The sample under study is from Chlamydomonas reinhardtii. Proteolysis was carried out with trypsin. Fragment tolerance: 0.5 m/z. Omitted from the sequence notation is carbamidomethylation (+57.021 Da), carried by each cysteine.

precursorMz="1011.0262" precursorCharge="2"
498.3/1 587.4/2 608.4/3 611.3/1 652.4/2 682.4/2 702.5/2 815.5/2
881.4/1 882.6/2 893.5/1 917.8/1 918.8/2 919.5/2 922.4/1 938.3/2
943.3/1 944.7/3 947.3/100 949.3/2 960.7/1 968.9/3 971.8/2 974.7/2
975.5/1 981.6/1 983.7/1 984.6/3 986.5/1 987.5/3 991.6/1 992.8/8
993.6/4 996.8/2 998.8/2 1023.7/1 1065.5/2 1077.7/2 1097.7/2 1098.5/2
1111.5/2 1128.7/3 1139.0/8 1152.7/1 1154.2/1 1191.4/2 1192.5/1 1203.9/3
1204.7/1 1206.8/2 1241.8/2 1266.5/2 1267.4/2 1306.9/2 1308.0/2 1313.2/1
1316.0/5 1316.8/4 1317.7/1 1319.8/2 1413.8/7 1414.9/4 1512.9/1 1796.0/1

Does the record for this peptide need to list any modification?
No, nothing to report.

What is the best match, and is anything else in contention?
GAPPWVGDLLAELDAAAQAR
Confidence: very high, 99%

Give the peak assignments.
587.4 y6; 702.5 y7; 815.5 y8; 944.7 y9; 1128.7 y11; 1241.8 y12; 1413.8 y14; 947.3 y18++; 608.4 b6; 1077.7 b11; 938.3 y18-H2O++; 1414.9 y14 M+1

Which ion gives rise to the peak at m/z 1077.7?
The ion at m/z 1077.7 is b11, corresponding to the first 11 residues (GAPPWVGDLLA), charge 1+.

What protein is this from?
38 kDa RNA-binding protein (RB38, Q6EMK7), residues 274 to 293.

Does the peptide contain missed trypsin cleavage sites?
No.

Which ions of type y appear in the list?
y6, y7, y8, y9, y11, y12, y14 and y18.